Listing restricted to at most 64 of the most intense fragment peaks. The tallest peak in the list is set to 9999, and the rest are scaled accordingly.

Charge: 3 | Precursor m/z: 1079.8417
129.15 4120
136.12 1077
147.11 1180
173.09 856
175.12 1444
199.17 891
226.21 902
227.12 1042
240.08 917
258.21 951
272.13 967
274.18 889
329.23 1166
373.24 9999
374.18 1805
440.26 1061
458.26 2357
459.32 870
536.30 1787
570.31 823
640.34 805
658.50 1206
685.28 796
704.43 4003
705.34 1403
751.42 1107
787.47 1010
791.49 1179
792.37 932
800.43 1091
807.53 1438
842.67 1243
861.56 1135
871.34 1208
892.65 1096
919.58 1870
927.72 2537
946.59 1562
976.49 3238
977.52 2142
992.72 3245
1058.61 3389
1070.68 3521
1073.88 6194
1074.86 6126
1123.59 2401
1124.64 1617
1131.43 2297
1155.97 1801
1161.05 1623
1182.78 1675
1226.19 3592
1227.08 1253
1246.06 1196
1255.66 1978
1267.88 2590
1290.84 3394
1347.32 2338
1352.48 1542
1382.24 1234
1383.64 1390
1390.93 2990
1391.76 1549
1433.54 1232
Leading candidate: AEKESLESALMGTHQELEMFGSQPAYPEK - high
PTMs: none | Precursor mass error: +0.8 ppm | Matched intensity: 67% | Bonds covered: 17 of 28
Fragment ions:
373.24 → y3
1073.88 → prec-H2O+++
129.15 → y1-H2O
704.43 → y6
1226.19 → y22++
1290.84 → y23++
1058.61 → b10
992.72 → b18++
976.49 → y9
1390.93 → y25++
1267.88 → b23++
927.72 → y25+++ or b17++
1123.59 → y10
458.26 → b4
1347.32 → y24++
1131.43 → b20++
977.52 → y9 isotope
919.58 → y8
374.18 → y3 isotope
536.30 → y4
1182.78 → y21++
1124.64 → y10 isotope
705.34 → y6 isotope
1383.64 → y12
1433.54 → b26++
871.34 → b16++
658.50 → b6
147.11 → y1
329.23 → b3
136.12 → Imm-Y
440.26 → b4-H2O
787.47 → b7
258.21 → y2-H2O
459.32 → b4 isotope
173.09 → a2
640.34 → b6-H2O

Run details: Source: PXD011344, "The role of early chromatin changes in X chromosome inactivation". Species of origin: Mus musculus. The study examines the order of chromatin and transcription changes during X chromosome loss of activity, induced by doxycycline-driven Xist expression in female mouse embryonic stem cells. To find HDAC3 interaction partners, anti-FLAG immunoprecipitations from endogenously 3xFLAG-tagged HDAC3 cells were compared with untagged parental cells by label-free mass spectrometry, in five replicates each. The sample: strain: TX1072 female embryonic stem cell line or derived clone; material: embryonic stem cell nuclear extract; extract: anti-FLAG immunoprecipitation, on-bead digest. Protease used: trypsin. Tandem mass spectra were obtained on Orbitrap Fusion by means of HCD fragmentation. The fragment scans are low resolution (about ±0.5 m/z).